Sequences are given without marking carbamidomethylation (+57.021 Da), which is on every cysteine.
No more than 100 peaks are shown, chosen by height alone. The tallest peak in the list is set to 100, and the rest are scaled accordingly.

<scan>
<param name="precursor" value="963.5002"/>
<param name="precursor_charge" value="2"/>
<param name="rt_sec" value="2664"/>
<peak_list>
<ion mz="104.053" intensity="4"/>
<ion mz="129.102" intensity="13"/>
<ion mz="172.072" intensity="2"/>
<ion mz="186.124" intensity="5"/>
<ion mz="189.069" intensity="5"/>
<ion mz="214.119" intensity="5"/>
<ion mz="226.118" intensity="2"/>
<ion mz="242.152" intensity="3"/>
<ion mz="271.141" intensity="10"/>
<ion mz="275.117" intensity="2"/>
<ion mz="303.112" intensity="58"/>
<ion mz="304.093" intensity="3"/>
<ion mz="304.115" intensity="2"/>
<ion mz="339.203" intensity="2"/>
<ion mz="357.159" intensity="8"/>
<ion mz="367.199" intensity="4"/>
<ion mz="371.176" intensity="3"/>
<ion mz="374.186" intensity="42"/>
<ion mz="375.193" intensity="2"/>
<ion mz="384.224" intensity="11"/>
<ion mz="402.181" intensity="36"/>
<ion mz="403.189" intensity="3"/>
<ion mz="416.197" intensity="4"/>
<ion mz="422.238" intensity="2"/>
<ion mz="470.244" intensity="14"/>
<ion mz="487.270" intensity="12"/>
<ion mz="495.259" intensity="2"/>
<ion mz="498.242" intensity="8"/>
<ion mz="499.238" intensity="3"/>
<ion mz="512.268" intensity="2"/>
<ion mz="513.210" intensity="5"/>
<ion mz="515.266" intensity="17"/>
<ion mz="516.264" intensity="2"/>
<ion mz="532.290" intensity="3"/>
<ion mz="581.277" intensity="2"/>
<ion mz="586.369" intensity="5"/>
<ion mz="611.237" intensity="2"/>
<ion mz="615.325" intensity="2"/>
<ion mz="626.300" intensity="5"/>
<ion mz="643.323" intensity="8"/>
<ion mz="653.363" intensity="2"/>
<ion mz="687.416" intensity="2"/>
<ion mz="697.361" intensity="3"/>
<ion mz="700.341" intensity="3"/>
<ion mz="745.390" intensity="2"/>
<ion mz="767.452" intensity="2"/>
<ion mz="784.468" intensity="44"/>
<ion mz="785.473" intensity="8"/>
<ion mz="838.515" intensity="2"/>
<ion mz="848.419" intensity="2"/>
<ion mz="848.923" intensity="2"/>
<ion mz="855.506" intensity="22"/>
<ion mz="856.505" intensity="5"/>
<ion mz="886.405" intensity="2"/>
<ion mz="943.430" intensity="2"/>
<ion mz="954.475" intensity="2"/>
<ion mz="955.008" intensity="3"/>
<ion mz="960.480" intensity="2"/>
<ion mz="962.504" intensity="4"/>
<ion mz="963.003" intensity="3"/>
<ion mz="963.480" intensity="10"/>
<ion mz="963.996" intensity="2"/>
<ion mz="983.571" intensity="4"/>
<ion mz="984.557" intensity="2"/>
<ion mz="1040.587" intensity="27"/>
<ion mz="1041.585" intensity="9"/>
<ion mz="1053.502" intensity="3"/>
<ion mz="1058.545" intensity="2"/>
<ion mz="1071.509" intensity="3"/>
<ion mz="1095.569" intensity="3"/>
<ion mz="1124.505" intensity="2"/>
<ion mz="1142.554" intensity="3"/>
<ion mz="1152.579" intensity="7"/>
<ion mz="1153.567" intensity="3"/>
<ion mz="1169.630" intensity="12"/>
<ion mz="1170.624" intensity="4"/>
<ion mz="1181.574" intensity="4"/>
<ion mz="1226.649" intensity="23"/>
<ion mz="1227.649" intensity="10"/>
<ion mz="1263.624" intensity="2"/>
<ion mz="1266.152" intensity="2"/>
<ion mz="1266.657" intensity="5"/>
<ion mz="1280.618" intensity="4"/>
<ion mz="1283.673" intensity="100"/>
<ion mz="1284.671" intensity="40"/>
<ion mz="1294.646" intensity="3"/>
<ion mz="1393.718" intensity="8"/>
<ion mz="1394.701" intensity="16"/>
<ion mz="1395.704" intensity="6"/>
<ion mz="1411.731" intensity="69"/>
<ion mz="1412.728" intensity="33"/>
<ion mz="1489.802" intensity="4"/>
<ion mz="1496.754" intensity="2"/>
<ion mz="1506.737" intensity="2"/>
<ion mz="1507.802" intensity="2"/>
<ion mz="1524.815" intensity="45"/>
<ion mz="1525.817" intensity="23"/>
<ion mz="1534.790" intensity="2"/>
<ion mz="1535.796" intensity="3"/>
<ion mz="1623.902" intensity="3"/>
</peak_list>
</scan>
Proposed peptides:
* MGNVLQGGEGQAPTRQAVL, 99%
Precursor mass error: +3.6 ppm | Share of listed intensity explained: 82% | From protein: Acetyl-CoA acetyltransferase, mitochondrial (ACAT1, P24752) | Species: Homo sapiens | Precursor neutral mass: 1924.986 Da | Stretches of unproven order: M1-G2, R15-A17, V18-L19
Interpreted peaks:
mz,ion
104.053,imm M
172.072,int(GN)
186.124,int(NV-CO)
189.069,b2
214.119,int(NV)
242.152,int(LQ)
271.141,int(GNV)
275.117,a3
303.112,b3
304.115,b3 M+1
374.186,a4
375.193,a4 M+1
384.224,int(GNVL)
402.181,b4
487.270,a5
498.242,b5-NH3
515.266,b5
586.369,y5
615.325,a6
626.300,b6-NH3
643.323,b6
687.416,y6
697.361,y14-H2O^2+
700.341,b7
784.468,y7
785.473,y7 M+1
848.419,b17^2+
848.923,b17^2+ M+1
855.506,y8
856.505,y8 M+1
886.405,b9
943.430,b10
983.571,y9
1040.587,y10
1041.585,y10 M+1
1169.630,y11
1170.624,y11 M+1
1226.649,y12
1227.649,y12 M+1
1266.657,y13-NH3
1283.673,y13
1284.671,y13 M+1
1393.718,y14-H2O
1394.701,y14-NH3
1395.704,y14-NH3 M+1
1411.731,y14
1412.728,y14 M+1
1507.802,y15-NH3
1524.815,y15
1525.817,y15 M+1

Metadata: The material is from Homo sapiens. Fragmentation was carried out by HCD.